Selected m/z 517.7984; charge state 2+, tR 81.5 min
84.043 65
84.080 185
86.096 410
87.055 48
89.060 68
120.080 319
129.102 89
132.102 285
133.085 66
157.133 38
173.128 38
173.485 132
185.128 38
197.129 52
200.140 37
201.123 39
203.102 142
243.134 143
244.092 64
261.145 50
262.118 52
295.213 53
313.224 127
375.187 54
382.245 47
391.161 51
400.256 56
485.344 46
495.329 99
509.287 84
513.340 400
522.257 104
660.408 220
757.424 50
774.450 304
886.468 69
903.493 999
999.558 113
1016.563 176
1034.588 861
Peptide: KALSIFNEL
Certainty: 0.99
Modified residues: none
Monoisotopic mass: 1033.5808 Da
Matched intensity: 87%
Cleavages seen: 7 of 8
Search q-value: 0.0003
Protein match: Cell division cycle protein 23 homolog (CDC23, Q9UJX2)
Position in protein: 281-289
Precursor neutral mass: 1033.582 Da
Ions assigned: imm E-H2O 84.043, imm K-NH3 84.080, imm L/I 86.096, imm N 87.055, imm F 120.080, y(1) 132.102, int(AL-CO) 157.133, int(LS-CO) 173.128, int(AL) 185.128, b(2) 200.140, int(LS) 201.123, y(2)-H2O 243.134, int(NE) 244.092, y(2) 261.145, int(FN) 262.118, b(3)-H2O 295.213, b(3) 313.224, y(3) 375.187, b(4)-H2O 382.245, int(FNE) 391.161, b(4) 400.256, a(5) 485.344, b(5)-H2O 495.329, precursor-NH3++ 509.287, b(5) 513.340, y(4) 522.257, b(6) 660.408, b(7)-NH3 757.424, b(7) 774.450, b(8)-NH3 886.468, b(8) 903.493, precursor 1034.588

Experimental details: Taxonomy: Homo sapiens. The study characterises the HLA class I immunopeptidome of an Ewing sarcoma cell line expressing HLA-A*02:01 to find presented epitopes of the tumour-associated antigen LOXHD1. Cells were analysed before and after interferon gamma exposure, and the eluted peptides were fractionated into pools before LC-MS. Sample details: run type: fraction series; strain: SK-N-MC expressing HLA-A*02:01; material: cells; health: Ewing sarcoma; treatment: untreated; extract: HLA class I peptides (bb7.2 immunoprecipitation); fraction: 5. Was there a digestion step? No, the peptides were measured without protease treatment. Acquisition instrument: Orbitrap Fusion.